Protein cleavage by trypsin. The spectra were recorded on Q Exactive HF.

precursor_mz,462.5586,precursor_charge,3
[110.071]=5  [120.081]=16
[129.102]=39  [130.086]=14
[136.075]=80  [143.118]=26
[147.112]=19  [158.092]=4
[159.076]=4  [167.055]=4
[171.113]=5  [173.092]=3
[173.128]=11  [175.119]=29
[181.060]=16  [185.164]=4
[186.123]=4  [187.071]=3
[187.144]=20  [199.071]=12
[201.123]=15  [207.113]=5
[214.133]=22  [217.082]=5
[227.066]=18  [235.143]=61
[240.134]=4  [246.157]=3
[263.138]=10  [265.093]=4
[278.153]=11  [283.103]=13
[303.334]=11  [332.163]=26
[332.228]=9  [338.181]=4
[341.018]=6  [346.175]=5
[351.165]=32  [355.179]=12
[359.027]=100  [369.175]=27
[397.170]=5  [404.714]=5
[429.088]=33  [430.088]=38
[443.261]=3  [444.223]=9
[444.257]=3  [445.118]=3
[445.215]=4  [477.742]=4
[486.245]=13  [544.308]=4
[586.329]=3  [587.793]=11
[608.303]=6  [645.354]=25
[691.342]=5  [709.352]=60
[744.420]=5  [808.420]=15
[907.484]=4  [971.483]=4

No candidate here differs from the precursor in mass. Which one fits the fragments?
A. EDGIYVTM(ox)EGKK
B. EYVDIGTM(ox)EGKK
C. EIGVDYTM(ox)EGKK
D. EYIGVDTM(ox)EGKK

Answer: A

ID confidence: 99%
Fragment annotation: 136.075 is Imm-Y, 709.352 is y6, 129.102 is y1-H2O, 645.354 is y6-CH4SO, 147.112 is y1, 227.066 is b2-H2O, 808.420 is y7, 130.086 is y1-NH3, 486.245 is y8(2+), 355.179 is y6(2+), 332.228 is y3, 608.303 is y5, 744.420 is y7-CH4SO, 217.082 is a2, 691.342 is y6-H2O, 404.714 is y7(2+), 397.170 is b4-H2O, 346.175 is y6-H2O(2+), 971.483 is y8, 907.484 is y8-CH4SO, 544.308 is y5-CH4SO, 443.261 is y4-H2O